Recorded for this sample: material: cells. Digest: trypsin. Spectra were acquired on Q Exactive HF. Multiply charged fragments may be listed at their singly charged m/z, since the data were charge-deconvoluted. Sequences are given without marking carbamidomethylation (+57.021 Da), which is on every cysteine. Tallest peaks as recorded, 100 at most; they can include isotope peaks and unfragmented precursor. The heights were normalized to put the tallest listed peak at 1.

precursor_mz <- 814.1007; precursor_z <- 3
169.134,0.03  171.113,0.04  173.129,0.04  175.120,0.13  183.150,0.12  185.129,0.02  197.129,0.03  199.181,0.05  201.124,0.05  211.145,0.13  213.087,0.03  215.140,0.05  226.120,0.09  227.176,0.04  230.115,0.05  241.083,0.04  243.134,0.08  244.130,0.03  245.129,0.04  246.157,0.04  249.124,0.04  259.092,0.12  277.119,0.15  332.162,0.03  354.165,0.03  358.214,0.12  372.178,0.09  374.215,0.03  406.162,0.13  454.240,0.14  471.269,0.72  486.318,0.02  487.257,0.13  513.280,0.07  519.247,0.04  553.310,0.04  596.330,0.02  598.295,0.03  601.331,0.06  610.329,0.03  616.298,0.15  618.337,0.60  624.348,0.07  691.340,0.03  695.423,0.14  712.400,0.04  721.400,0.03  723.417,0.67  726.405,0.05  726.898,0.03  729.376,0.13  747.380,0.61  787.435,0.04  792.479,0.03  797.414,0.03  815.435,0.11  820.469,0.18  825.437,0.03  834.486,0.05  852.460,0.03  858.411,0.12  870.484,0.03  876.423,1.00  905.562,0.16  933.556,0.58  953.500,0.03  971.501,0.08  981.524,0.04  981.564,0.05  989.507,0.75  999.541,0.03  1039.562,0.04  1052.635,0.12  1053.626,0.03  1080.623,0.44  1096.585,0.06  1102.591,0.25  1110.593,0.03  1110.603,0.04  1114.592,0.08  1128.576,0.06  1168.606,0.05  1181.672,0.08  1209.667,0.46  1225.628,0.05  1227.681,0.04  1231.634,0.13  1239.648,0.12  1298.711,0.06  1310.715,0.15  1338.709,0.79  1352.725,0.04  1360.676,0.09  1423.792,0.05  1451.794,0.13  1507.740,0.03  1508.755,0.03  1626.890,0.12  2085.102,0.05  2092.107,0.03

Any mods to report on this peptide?
No, there is none to report.

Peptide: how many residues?
A total of 21 residues.

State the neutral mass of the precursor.
Result 2439.280 Da; calc: (m/z − 1.00728) × 3.

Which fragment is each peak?
175.120 (y1); 246.157 (y2); 374.215 (y3); 471.269 (y4); 618.337 (y5); 747.380 (y6); 876.423 (y7); 989.507 (y8); 1102.591 (y9); 1231.634 (y10); 1360.676 (y11); 1507.740 (y12); 171.113 (b2); 513.280 (b5); 610.329 (b6); 723.417 (b7); 820.469 (b8); 933.556 (b9); 1080.623 (b10); 1209.667 (b11); 1338.709 (b12); 1451.794 (b13); 726.405 (b13^2); 454.240 (y4-NH3); 729.376 (y6-H2O); 858.411 (y7-H2O); 971.501 (y8-H2O); 596.330 (b11-H2O^2); 695.423 (a7); 792.479 (a8); 905.562 (a9); 1052.635 (a10); 1181.672 (a11); 1310.715 (a12); 1423.792 (a13); 183.150 (int PL-CO); 199.181 (int LL-CO); 211.145 (int PL); 215.140 (int EL-CO); 226.120 (int PQ); 227.176 (int LL); 241.083 (int EE-H2O); 243.134 (int EL); 245.129 (int FP); 249.124 (int FE-CO); 259.092 (int EE); 277.119 (int FE); 354.165 (int EEL-H2O); 358.214 (int PLF); 372.178 (int EEL); 406.162 (int FEE); 487.257 (int PLFE); 519.247 (int LFEE); 616.298 (int PLFEE); 1508.755 (y12 isotope)

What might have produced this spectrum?
VAGREPLPLFEELLEEFPQAR (99%)

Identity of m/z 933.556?
Assignment for m/z 933.556: b9, i.e. the first 9 residues (VAGREPLPL), charge 1+.

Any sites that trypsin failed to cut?
1 (after R4).